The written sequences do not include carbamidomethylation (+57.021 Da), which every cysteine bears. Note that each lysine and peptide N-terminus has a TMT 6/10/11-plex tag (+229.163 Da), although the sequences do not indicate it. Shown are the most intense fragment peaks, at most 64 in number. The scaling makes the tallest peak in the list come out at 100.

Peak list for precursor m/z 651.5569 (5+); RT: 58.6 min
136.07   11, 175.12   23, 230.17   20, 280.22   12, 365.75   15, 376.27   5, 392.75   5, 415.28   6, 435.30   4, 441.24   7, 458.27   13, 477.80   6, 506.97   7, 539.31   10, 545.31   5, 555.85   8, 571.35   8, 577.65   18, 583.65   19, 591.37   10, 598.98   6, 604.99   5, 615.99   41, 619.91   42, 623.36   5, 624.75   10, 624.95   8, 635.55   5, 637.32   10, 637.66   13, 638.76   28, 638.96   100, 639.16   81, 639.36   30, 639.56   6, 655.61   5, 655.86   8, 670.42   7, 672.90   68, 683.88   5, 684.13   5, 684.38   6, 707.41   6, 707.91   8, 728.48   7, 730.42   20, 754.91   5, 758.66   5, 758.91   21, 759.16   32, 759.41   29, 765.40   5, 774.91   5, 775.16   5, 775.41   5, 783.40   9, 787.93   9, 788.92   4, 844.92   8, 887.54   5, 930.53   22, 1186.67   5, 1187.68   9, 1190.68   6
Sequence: KM[Oxidation]NLGVGAYRDDN[Deamidated]GKPYVLPSVR
Conf.: fairly confident
Could also be: none close
Elemental formula: C136[13C]12H240N35[15N]3O41S
Explained intensity: 56%
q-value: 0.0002
Protein: Aspartate aminotransferase, mitochondrial (Got2, P05202)
Position in protein: 59-81
Species: Mus musculus
Residues whose order the peaks leave open: K1-A8, R10-D11, G14-K15, P16-Y17, P20-V22
Fragment ions:
- parent-CH4SO 5+ isotope, 638.96
- parent-CH4SO 5+ 2nd isotope, 639.16
- y10 2+, 672.90
- y14 3+, 615.99
- parent-CH4SO 5+ 3rd isotope, 639.36
- parent-CH4SO 5+, 638.76
- y1, 175.12
- y8, 930.53
- y11 2+, 730.42
- tag ion, 230.17
- b13 3+ isotope, 637.66
- y4, 458.27
- imm. Y, 136.07
- b13 3+, 637.32
- y12 2+, 787.93
- y5, 571.35
- y4-NH3, 441.24
- y6, 670.42
- b12 3+, 598.98
- b15 3+, 775.41
- b8 2+, 623.36

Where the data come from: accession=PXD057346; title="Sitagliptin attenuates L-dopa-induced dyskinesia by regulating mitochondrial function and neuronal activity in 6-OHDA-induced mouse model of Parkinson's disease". This sample is of Mus musculus origin. Experimental condition: run type: fraction series; material: striatum; mixed conditions: vehicle + L-dopa and sitagliptin + L-dopa; fraction: fraction 01. Proteins were proteolysed with trypsin. Which instrument and fragmentation? Orbitrap Exploris 240 and HCD.